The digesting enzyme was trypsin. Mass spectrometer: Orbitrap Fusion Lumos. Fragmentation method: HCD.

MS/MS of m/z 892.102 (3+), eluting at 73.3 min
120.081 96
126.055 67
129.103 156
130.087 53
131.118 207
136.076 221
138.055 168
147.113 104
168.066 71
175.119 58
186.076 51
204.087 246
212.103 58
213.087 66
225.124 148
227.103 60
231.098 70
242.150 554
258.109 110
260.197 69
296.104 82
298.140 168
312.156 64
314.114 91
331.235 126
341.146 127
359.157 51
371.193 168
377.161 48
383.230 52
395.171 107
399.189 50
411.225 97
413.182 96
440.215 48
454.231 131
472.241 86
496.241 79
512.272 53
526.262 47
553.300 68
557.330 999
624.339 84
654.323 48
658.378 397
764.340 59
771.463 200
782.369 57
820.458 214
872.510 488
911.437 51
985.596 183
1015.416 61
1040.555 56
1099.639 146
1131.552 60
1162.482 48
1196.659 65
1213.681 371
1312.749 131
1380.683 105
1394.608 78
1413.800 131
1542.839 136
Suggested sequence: no peptide assigned
Precursor neutral mass: 2673.284 Da